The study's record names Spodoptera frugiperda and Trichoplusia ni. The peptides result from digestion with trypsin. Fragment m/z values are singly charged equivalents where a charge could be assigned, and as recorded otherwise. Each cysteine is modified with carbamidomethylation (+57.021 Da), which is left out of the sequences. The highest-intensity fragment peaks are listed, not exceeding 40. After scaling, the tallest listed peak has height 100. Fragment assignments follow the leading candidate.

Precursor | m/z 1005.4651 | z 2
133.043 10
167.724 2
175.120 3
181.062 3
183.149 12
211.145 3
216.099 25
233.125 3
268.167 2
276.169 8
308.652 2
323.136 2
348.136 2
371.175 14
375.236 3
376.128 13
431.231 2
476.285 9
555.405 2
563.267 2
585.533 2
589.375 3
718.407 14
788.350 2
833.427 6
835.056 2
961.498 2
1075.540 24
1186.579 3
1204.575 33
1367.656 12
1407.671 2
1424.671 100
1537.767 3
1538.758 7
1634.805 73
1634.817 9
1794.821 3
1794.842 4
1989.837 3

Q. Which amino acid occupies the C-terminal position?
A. Arginine, written R.

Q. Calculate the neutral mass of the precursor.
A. In daltons, 2008.916, from (m/z − 1.00728) × 2.

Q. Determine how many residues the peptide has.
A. Residues: 17.

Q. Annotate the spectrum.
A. y12 at 1424.67, y14 at 1634.81, y10 at 1204.58, b2 at 216.10, y9 at 1075.54, CPI internal at 371.18, y6 at 718.41, b3 at 376.13, y11 at 1367.66, PI-CO internal at 183.15, C(cam) immonium at 133.04, y4 at 476.29, y2 at 276.17, y15 at 1794.84, y13 at 1537.77, y1 at 175.12, y10-H2O at 1186.58, y5 at 589.38, PI internal at 211.15, y3 at 375.24, y8 at 961.50, PIG internal at 268.17, a3 at 348.14, b7-H2O at 788.35, PIGY internal at 431.23

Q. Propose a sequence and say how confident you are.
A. SQCPIGYENQDEITVTR
Match probability: 99%

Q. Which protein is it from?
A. Structural maintenance of chromosomes protein (LOC113492451, A0A7E5VBM4, Trichoplusia ni), residues 89 to 105.

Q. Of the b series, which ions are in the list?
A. b2 and b3.